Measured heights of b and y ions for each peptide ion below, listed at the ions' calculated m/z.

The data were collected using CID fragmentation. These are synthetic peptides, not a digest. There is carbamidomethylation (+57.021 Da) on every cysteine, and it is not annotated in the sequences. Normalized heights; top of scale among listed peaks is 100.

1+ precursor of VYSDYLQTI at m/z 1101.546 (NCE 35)
• 361.208 [3] (y(3))
• 465.198 [6] (b(4))
• 474.292 [5] (y(4))
• 628.261 [16] (b(5))
• 637.356 [5] (y(5))
• 741.345 [74] (b(6))
• 752.383 [4] (y(6))
• 839.415 [9] (y(7))
• 869.404 [100] (b(7))
• 970.452 [93] (b(8))
• 1002.478 [1] (y(8))

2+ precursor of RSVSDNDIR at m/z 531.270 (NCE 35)
• 175.119 [9] (y(1))
• 288.203 [100] (y(2))
• 403.230 [2] (y(3))
• 409.704 [3] (y(7)(2+))
• 430.241 [2] (b(4))
• 453.220 [2] (y(8)(2+))
• 517.273 [12] (y(4))
• 545.268 [16] (b(5))
• 632.300 [3] (y(5))
• 719.332 [2] (y(6))
• 774.338 [97] (b(7))
• 818.400 [4] (y(7))
• 887.422 [3] (b(8))

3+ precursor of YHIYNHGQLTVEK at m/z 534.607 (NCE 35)
• 276.155 [1] (y(2))
• 301.130 [33] (b(2))
• 414.214 [14] (b(3))
• 443.204 [4] (b(7)(2+))
• 456.251 [5] (y(8)(2+))
• 476.271 [3] (y(4))
• 507.233 [7] (b(8)(2+))
• 513.272 [5] (y(9)(2+))
• 563.775 [3] (b(9)(2+))
• 577.277 [2] (b(4))
• 589.356 [5] (y(5))
• 594.804 [23] (y(10)(2+))
• 614.299 [4] (b(10)(2+))
• 651.346 [100] (y(11)(2+))
• 663.833 [3] (b(11)(2+))
• 691.320 [3] (b(5))
• 717.414 [4] (y(6))
• 719.875 [9] (y(12)(2+))
• 728.354 [10] (b(12)(2+))
• 774.436 [12] (y(7))
• 911.495 [1] (y(8))

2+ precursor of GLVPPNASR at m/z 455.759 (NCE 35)
• 171.113 [4] (b(2))
• 270.181 [16] (b(3))
• 321.172 [100] (y(6)(2+))
• 370.706 [16] (y(7)(2+))
• 447.231 [4] (y(4))
• 544.284 [2] (y(5))
• 641.337 [50] (y(6))
• 649.367 [1] (b(7))
• 740.405 [2] (y(7))

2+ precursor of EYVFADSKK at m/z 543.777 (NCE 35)
• 275.208 [12] (y(2))
• 293.113 [30] (b(2))
• 348.190 [5] (y(6)(2+))
• 362.240 [31] (y(3))
• 392.182 [12] (b(3))
• 397.724 [19] (y(7)(2+))
• 470.724 [2] (b(8)(2+))
• 477.267 [23] (y(4))
• 479.256 [19] (y(8)(2+))
• 548.304 [14] (y(5))
• 610.287 [4] (b(5))
• 695.372 [100] (y(6))
• 725.314 [7] (b(6))
• 794.441 [68] (y(7))
• 812.346 [2] (b(7))
• 940.441 [15] (b(8))
• 957.504 [5] (y(8))

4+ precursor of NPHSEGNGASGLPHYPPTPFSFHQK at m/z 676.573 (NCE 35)
• 445.730 [100] (y(7)(2+))
• 496.253 [9] (y(8)(2+))
• 528.265 [18] (y(13)(3+))
• 539.246 [9] (b(16)(3+))
• 561.252 [18] (b(12)(2+))
• 593.306 [27] (y(10)(2+))
• 605.280 [18] (b(18)(3+))
• 613.977 [18] (y(16)(3+))
• 622.258 [9] (b(6))
• 646.331 [36] (y(5))
• 656.664 [18] (y(18)(3+))
• 743.367 [18] (y(12)(2+))
• 759.840 [18] (b(15)(2+))
• 785.710 [45] (y(22)(3+))
• 791.894 [64] (y(13)(2+))
• 793.322 [55] (b(8))
• 810.373 [18] (b(23)(3+))
• 831.396 [36] (y(23)(3+))
• 864.359 [9] (b(9))
• 876.946 [18] (y(15)(2+))
• 890.452 [55] (y(7))
• 907.416 [64] (b(18)(2+))
• 920.462 [45] (y(16)(2+))

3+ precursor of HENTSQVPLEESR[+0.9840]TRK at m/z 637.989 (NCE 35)
• 267.109 [28] (b(2))
• 285.119 [1] (b(5)(2+))
• 324.693 [2] (y(5)(2+))
• 349.149 [3] (b(6)(2+))
• 381.152 [4] (b(3))
• 389.214 [3] (y(6)(2+))
• 398.683 [7] (b(7)(2+))
• 447.209 [8] (b(8)(2+))
• 453.736 [2] (y(7)(2+))
• 482.199 [6] (b(4))
• 503.751 [2] (b(9)(2+))
• 510.278 [2] (y(8)(2+))
• 558.804 [83] (y(9)(2+))
• 561.347 [2] (y(4))
• 568.273 [5] (b(10)(2+))
• 569.231 [6] (b(5))
• 608.338 [7] (y(10)(2+))
• 632.794 [1] (b(11)(2+))
• 648.379 [5] (y(5))
• 672.367 [2] (y(11)(2+))
• 697.290 [54] (b(6))
• 715.884 [12] (y(12)(2+))
• 754.852 [11] (b(13)(2+))
• 766.407 [16] (y(13)(2+))
• 777.421 [12] (y(6))
• 796.358 [100] (b(7))
• 805.376 [7] (b(14)(2+))
• 823.429 [98] (y(14)(2+))
• 883.427 [17] (b(15)(2+))
• 887.950 [68] (y(15)(2+))
• 893.411 [4] (b(8))
• 906.464 [14] (y(7))
• 1006.495 [4] (b(9))
• 1019.548 [5] (y(8))
• 1116.601 [39] (y(9))
• 1135.538 [3] (b(10))
• 1215.669 [2] (y(10))
• 1264.580 [3] (b(11))

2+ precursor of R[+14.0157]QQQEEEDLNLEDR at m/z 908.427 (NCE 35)
• 290.146 [8] (y(2))
• 419.188 [1] (y(3))
• 427.241 [2] (b(3))
• 532.273 [2] (y(4))
• 555.300 [2] (b(4))
• 646.315 [4] (y(5))
• 684.342 [8] (b(5))
• 699.336 [2] (b(11)(2+))
• 759.400 [100] (y(6))
• 813.385 [12] (b(6))
• 823.369 [1] (y(13)(2+))
• 874.427 [11] (y(7))
• 942.428 [12] (b(7))
• 1003.469 [11] (y(8))
• 1057.454 [86] (b(8))
• 1132.512 [9] (y(9))
• 1170.539 [9] (b(9))
• 1261.554 [3] (y(10))
• 1284.582 [7] (b(10))
• 1389.613 [1] (y(11))
• 1397.666 [5] (b(11))
• 1517.671 [2] (y(12))
• 1526.708 [16] (b(12))
• 1641.735 [30] (b(13))
• 1645.730 [2] (y(13))

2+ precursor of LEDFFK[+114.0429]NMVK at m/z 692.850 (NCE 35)
• 243.134 [49] (b(2))
• 246.181 [11] (y(2))
• 358.161 [32] (b(3))
• 377.222 [10] (y(3))
• 440.739 [6] (y(6)(2+))
• 491.265 [55] (y(4))
• 505.229 [14] (b(4))
• 514.273 [29] (y(7)(2+))
• 570.263 [14] (b(8)(2+))
• 571.787 [95] (y(8)(2+))
• 619.797 [20] (b(9)(2+))
• 636.308 [66] (y(9)(2+))
• 652.298 [50] (b(5))
• 733.403 [80] (y(5))
• 880.471 [100] (y(6))
• 894.436 [33] (b(6))
• 1008.479 [9] (b(7))
• 1027.539 [29] (y(7))
• 1139.519 [20] (b(8))
• 1142.566 [58] (y(8))
• 1238.587 [46] (b(9))

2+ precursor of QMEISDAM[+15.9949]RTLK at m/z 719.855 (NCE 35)
• 260.106 [13] (b(2))
• 361.245 [7] (y(3))
• 389.149 [40] (b(3))
• 502.233 [40] (b(4))
• 517.346 [20] (y(4))
• 525.784 [20] (y(9)(2+))
• 539.736 [40] (b(9)(2+))
• 589.265 [67] (b(5))
• 590.306 [47] (y(10)(2+))
• 646.802 [47] (b(11)(2+))
• 655.826 [53] (y(11)(2+))
• 664.381 [20] (y(5))
• 704.292 [67] (b(6))
• 735.418 [100] (y(6))
• 850.445 [20] (y(7))
• 937.477 [80] (y(8))
• 1050.561 [40] (y(9))
• 1179.513 [40] (b(10))
• 1292.597 [33] (b(11))
• 1310.644 [13] (y(11))